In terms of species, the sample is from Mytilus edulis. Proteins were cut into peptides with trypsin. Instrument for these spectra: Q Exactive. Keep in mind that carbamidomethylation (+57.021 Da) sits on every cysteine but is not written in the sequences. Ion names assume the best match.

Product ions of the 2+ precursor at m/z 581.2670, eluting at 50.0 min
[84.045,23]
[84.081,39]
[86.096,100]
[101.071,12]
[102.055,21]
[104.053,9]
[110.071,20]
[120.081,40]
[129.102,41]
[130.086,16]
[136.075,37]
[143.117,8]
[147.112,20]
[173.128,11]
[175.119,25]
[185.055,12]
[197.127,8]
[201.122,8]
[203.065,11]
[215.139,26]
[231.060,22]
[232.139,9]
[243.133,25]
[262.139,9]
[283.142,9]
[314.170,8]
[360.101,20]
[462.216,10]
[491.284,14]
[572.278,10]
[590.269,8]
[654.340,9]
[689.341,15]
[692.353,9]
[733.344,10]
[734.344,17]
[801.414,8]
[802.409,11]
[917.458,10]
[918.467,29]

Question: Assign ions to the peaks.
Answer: 84.045 [E-H2O immonium]; 84.081 [K-NH3 immonium]; 86.096 [L/I immonium]; 101.071 [Q immonium]; 102.055 [E immonium]; 129.102 [y1-H2O]; 130.086 [y1-NH3]; 147.112 [y1]; 203.065 [a2]; 231.060 [b2]; 262.139 [y2]; 360.101 [b3]; 462.216 [y4]; 590.269 [y5]; 689.341 [y6]

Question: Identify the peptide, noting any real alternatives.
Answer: DDELVQAEDK
Est. probability: 99%

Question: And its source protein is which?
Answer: Phosphoenolpyruvate phosphomutase (P56839), residues 281 to 290; the same sequence is also encoded elsewhere (other genes: 1).